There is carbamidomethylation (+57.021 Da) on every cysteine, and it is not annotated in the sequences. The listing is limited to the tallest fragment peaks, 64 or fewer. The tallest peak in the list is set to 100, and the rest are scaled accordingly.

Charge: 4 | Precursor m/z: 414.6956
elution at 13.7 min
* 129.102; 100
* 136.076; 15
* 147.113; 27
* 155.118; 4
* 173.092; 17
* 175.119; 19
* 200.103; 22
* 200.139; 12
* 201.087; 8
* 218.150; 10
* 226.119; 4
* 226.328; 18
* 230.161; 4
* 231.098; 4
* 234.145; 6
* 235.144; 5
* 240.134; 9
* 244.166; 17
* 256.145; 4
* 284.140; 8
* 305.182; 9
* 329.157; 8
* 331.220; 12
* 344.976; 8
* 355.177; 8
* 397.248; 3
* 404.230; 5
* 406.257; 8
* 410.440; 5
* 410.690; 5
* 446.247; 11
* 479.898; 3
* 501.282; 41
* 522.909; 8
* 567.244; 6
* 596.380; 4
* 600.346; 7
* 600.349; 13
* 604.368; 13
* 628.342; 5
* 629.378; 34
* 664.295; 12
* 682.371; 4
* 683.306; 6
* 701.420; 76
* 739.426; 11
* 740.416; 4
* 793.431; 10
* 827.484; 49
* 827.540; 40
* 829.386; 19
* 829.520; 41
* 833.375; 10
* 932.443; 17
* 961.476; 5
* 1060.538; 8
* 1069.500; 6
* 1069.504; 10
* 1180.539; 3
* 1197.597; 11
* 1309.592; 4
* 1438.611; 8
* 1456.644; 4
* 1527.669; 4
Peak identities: 175.119 = y1, 200.139 = b2, 331.220 = y2, 410.440 = precursor-NH3++++, 410.690 = precursor-NH3++++ 13C, 446.247 = y3, 664.295 = y10++, 833.375 = y6, 932.443 = y7, 1069.504 = y8, 1180.539 = y9-H2O, 1438.611 = y11-H2O, 1527.669 = y12
Call: KAEEEHVEEEDRR, probability 90%
PTMs: none
Chemical formula: C66H106N22O28
Calculated monoisotopic mass: 1654.7547 Da
Error: -0.8 ppm
Precursor neutral mass: 1654.753 Da
Apparently also in the isolation window: AQKPWAK (2+), giving 147.113 = y1, 200.103 = b2, 218.150 = y2, 404.230 = y3, 501.282 = y4, 629.378 = y5, 682.371 = b6

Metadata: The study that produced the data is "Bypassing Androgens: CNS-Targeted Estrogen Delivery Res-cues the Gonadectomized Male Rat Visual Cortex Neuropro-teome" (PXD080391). Sample organism: Rattus norvegicus. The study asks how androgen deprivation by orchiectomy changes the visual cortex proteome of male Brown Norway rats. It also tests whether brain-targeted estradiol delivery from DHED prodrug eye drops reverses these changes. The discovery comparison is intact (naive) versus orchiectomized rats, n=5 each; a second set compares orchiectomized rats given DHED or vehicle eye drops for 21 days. Sample details: strain: Brown Norway; material: visual cortex. Cleaved with trypsin. Measurements were performed with Orbitrap Exploris 480 as the instrument.